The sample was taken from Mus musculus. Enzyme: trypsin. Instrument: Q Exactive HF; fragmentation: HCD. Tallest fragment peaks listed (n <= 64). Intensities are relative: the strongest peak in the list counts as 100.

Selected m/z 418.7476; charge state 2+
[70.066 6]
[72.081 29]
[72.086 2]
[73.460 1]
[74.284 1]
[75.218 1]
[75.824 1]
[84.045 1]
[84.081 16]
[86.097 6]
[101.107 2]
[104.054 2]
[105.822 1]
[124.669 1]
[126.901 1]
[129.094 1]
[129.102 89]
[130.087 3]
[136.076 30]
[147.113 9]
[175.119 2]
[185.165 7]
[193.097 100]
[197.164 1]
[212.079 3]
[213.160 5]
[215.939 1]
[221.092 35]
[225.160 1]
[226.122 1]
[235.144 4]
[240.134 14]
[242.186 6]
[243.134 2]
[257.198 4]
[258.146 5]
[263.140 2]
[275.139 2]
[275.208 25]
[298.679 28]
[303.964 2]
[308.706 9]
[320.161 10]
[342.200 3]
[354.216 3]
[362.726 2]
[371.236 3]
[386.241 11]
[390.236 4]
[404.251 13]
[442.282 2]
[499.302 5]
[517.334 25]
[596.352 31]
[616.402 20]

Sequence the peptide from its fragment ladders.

The uncharged mass of the precursor at m/z 418.7476 (2+) is 835.481 Da.

y-ion ladder, read starting at the C-terminus, from H2O plus a proton (19.018):
y1 147.113: +128.095 = K
y2 275.208: +128.095 = K
y3 404.251: +129.043 = E
y4 517.334: +113.083 = L/I
y5 616.402: +99.068 = V
From the last y ion to the whole peptide (MH+): 220.09 = possibly G + Y (order not shown)

Take a proton (1.007) as the start and read the b series from the N-terminus:
b2 221.092: +220.085 = possibly G + Y (order not shown)
b3 320.161: +99.069 = V

What the steps support is <gap 220.085>VLEKK; they leave the rest open. Leu and Ile weigh the same, so both are written L.

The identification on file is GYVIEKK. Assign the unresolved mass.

220.085 = GY (calculated 220.085)
The peptide's calculated mass is 835.480 Da.

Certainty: almost certain
Identified fragments: {"a2": 193.097, "y1-H2O": 129.102, "b2": 221.092, "immonium Y": 136.076, "immonium V": 72.081, "y4": 517.334, "y2": 275.208, "y5": 616.402, "immonium K-NH3": 84.081, "int EK-H2O": 240.134, "y3": 404.251, "y3-H2O": 386.241, "b3": 320.161, "y1": 147.113, "y5^2": 308.706, "int VI-CO": 185.165, "immonium L/I": 86.097, "int VI": 213.160, "int EK": 258.146, "y2-H2O": 257.198, "int YV-CO": 235.144, "y6^2": 390.236, "y1-NH3": 130.087, "int VIE": 342.200, "immonium K": 101.107, "int IE": 243.134, "int YV": 263.140, "immonium E-H2O": 84.045}